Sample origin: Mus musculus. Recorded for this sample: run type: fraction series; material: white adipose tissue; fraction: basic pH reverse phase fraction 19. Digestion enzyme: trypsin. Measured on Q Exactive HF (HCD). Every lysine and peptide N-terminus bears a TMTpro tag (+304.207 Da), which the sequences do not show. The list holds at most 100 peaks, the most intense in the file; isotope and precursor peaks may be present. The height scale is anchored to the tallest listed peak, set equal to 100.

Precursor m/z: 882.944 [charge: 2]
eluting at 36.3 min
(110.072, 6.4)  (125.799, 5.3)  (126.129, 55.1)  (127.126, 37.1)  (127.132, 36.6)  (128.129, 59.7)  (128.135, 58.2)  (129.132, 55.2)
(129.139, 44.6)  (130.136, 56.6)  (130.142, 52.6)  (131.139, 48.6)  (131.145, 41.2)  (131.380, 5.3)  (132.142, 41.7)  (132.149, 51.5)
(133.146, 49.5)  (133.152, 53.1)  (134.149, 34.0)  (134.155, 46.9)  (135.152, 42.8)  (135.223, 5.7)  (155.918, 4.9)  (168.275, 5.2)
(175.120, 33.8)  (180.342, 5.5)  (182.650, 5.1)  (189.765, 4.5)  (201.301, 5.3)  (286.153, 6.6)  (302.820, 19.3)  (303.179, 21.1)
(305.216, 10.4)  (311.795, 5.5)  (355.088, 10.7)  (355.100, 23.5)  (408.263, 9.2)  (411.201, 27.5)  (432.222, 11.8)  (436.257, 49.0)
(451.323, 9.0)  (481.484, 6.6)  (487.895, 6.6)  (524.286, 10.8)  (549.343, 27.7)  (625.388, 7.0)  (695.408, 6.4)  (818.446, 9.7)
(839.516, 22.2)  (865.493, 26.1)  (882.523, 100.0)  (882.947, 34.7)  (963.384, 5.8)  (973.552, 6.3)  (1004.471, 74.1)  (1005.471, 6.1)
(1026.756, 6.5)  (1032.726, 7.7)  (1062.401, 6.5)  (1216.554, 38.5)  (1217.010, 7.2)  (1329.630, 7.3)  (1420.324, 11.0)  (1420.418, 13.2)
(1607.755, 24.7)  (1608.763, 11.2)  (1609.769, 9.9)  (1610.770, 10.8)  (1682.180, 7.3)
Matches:
  MLPDGLSAEDEQR [high, 90%]
Modified residues: only the fixed ones
Theoretical neutral mass: 1763.8685 Da
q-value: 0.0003
Source protein: Mitochondrial coenzyme A diphosphatase NUDT8 (Nudt8, Q9CR24)
Taxon: Mus musculus
Residues whose order the peaks leave open: P3-D4, L6-D10
Peaks accounted for: {"126.129": "reporter ion", "127.126": "reporter ion", "127.132": "reporter ion", "128.129": "reporter ion", "128.135": "reporter ion", "129.132": "reporter ion", "129.139": "reporter ion", "130.136": "reporter ion", "130.142": "reporter ion", "131.139": "reporter ion", "131.145": "reporter ion", "132.142": "reporter ion", "132.149": "reporter ion", "133.146": "reporter ion", "133.152": "reporter ion", "134.149": "reporter ion", "134.155": "reporter ion", "135.152": "reporter ion", "175.120": "y_1", "286.153": "y_2-NH3", "303.179": "y_2", "305.216": "cleaved tag", "408.263": "a_1", "432.222": "y_3", "436.257": "b_1", "549.343": "b_2", "818.446": "b_5", "882.947": "parent^2", "1004.471": "y_9", "1005.471": "y_9 iso1", "1216.554": "y_11", "1329.630": "y_12"}